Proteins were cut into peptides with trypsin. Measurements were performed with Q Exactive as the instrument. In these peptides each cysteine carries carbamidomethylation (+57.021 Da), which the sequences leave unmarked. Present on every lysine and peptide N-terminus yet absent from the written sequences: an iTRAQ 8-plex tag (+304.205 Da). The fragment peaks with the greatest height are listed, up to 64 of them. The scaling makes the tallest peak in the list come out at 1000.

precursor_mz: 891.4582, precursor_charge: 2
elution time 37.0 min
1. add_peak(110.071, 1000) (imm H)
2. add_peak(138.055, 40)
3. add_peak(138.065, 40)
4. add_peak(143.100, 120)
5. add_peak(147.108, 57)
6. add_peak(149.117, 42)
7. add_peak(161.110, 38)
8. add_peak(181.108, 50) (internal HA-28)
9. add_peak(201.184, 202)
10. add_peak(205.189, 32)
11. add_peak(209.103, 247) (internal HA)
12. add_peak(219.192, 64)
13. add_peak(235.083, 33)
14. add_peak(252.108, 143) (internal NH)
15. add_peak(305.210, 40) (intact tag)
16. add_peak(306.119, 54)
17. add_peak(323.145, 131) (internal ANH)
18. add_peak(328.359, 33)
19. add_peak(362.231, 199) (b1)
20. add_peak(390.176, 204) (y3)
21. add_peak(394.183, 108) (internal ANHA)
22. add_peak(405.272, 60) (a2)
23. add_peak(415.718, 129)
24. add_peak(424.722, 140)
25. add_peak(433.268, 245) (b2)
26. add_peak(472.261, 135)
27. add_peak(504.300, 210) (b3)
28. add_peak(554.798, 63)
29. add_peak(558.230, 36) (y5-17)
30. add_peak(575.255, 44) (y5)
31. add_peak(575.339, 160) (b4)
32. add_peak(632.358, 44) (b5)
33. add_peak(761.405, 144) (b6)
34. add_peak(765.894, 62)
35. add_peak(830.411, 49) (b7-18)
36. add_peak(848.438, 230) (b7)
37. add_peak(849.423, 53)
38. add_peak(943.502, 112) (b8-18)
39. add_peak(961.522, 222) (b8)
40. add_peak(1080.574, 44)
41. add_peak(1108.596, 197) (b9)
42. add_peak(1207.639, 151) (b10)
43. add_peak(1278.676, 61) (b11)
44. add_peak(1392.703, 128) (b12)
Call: GAAAGESLFVANHAY
Probability correct: 0.99
Next best: none close
Elemental formula: C73[13C]7H120N21[15N]O24
Monoisotopic mass: 1780.9051 Da
Mass error: -1.8 ppm
Share of listed intensity explained: 75%
Bonds covered: 12 of 14
Protein: Fructose-bisphosphate aldolase (A0A162BDB6)
Observed mass: 1780.902 Da
Residues the ladder does not order: H13-Y15